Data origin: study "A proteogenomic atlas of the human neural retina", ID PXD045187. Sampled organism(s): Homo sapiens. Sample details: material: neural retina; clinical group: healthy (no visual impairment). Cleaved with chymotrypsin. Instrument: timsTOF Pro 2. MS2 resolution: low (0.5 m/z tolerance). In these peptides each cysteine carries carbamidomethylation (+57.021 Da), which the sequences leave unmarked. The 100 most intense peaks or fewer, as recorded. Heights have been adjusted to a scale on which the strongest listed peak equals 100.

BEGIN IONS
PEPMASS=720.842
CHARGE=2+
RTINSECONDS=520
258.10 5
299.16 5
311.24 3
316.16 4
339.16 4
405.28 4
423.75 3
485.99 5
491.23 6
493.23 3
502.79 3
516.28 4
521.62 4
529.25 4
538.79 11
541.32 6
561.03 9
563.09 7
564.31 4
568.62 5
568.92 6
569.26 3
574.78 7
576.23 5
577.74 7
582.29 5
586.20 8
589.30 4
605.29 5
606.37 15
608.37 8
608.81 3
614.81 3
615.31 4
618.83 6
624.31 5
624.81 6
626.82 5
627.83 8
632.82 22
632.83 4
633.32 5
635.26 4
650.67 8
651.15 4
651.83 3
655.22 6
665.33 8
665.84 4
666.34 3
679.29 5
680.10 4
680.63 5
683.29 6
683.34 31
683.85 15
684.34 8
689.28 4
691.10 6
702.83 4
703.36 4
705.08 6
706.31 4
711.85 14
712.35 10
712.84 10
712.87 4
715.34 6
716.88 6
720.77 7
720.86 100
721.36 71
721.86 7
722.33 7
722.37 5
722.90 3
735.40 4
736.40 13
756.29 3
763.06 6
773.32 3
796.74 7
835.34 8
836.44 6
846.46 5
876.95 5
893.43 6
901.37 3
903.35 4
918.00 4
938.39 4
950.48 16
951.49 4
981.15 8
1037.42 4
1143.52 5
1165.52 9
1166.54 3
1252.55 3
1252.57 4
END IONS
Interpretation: TSSGSANTETTKVTG, 0.99
Calculated monoisotopic mass: 1439.6740 Da | Intensity explained: 21% | Specificity: one end was not made by the enzyme | Order not shown by the fragments: T1-S2, S3-A6, K12-V13
Peak annotations:
ion	m/z
y6	606.37
y7	735.40
y8	836.44
y9	950.48
y13	1252.57
y13(2+)	626.82
b6	491.23
b7	605.29
b9	835.34
b11	1037.42
b13(2+)	632.82
b14(2+)	683.34
y6-NH3	589.30
b8-NH3	689.28
b12 or y12	1165.52
parent-H2O(2+)	711.85
y9 isotope	951.49